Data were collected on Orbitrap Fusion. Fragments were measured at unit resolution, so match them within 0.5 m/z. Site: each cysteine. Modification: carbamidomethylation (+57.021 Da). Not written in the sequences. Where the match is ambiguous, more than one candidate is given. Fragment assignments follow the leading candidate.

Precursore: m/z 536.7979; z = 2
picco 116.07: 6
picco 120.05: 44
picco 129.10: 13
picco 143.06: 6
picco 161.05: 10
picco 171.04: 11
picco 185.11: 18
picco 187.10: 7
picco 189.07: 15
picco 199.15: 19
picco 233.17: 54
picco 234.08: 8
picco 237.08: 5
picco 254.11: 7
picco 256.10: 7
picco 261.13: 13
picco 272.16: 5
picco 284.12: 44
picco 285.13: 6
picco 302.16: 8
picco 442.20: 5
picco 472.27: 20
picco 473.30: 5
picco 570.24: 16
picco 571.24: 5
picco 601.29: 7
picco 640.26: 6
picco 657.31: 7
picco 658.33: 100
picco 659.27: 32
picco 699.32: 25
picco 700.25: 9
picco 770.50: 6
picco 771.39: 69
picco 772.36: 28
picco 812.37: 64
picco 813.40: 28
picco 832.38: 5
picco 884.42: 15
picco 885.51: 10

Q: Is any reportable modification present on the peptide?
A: Yes, it bears a heavy SILAC label on R10.

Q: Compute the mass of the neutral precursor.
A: 1071.581 Da, i.e. (m/z − 1.00728) × 2.

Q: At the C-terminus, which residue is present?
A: Residue: arginine (R).

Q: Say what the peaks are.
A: 185.11 y1, 272.16 y2, 658.33 y6, 771.39 y7, 884.42 y8, 189.07 b2, 302.16 b3, 254.11 y2-H2O, 640.26 y6-H2O, 171.04 b2-H2O, 284.12 b3-H2O, 161.05 a2, 472.27 y4 or b5, 659.27 y6+i, 772.36 y7+i, 885.51 y8+i

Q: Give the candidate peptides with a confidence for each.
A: STIIGESISR[+10.0083] (very strong, 99%)

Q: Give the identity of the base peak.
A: The peak at m/z 658.33 comes from y6, that is, the last 6 residues (GESISR), charge 1+.

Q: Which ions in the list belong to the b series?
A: b2 and b3.

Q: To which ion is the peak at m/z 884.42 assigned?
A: m/z 884.42 is due to y8, that is, the last 8 residues (IIGESISR), charge 1+.